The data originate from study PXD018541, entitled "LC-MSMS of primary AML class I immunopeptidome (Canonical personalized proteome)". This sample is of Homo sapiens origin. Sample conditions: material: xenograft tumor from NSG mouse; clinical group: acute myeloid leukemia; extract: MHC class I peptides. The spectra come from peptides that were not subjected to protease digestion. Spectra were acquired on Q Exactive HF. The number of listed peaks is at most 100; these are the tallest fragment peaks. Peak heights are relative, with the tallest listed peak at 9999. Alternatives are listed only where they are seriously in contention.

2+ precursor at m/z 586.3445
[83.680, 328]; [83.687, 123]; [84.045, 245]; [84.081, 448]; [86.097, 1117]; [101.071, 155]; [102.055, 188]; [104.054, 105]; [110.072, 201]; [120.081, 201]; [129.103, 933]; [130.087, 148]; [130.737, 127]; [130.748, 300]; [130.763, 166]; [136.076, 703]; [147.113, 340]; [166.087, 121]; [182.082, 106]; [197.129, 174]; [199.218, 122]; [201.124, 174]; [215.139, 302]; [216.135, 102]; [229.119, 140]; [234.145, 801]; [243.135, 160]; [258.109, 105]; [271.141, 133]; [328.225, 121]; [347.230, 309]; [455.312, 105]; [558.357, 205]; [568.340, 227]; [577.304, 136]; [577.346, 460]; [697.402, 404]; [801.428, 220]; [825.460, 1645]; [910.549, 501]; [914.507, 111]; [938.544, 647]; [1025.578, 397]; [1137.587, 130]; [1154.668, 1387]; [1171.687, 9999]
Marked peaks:
mz,ion
1171.687,parent
825.460,b7
86.097,Imm-L/I
129.103,y1-H2O
234.145,y2
938.544,b8
910.549,a8
84.081,Imm-K-NH3
697.402,b6
1025.578,b9
147.113,y1
347.230,y3
84.045,Imm-E-H2O
102.055,Imm-E
101.071,a1
130.087,y1-NH3
216.135,y2-H2O
Possible identities: {"QRIEGLQISK": "90%"}
Mods: none; Molecular formula: C50H90N16O16; Monoisotopic mass: 1170.6721 Da; Precursor error: +2.0 ppm; Explained intensity: 73%; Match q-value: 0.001; Protein match: Integrin alpha-4 (ITGA4, P13612); Organism: Homo sapiens; Precursor neutral mass: 1170.674 Da